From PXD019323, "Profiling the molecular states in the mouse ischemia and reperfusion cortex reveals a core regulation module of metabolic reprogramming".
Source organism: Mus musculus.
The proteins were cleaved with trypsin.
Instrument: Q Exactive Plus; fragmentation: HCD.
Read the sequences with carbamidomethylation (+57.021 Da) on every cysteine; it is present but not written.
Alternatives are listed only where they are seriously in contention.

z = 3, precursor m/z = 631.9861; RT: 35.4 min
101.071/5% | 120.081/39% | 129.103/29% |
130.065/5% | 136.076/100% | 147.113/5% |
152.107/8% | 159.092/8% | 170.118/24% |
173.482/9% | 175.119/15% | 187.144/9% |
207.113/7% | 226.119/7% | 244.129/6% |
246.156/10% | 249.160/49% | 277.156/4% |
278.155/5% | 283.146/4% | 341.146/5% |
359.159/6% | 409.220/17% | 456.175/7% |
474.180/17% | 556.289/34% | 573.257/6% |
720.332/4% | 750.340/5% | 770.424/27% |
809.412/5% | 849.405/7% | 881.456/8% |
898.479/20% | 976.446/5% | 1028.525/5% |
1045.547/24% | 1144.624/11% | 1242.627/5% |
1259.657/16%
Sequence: YIDDKDVFQK[hydroxyisobutyryl]FYAR - 90%
Elemental formula: C89H128N20O26
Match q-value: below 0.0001
Taxon: Mus musculus
Order not shown by the fragments: Y1-I2, D3-K5
Fragment ions: 175.119 = y1, 246.156 = y2, 409.220 = y3, 556.289 = y4, 770.424 = y5, 898.479 = y6, 1045.547 = y7, 1144.624 = y8, 1259.657 = y9, 809.412 = y12^2, 277.156 = b2, 750.340 = b6, 849.405 = b7, 881.456 = y6-NH3, 1028.525 = y7-NH3, 1242.627 = y9-NH3, 249.160 = a2, 244.129 = int. DK, 359.159 = int. DDK, 101.071 = Imm-Q, 120.081 = Imm-F, 136.076 = Imm-Y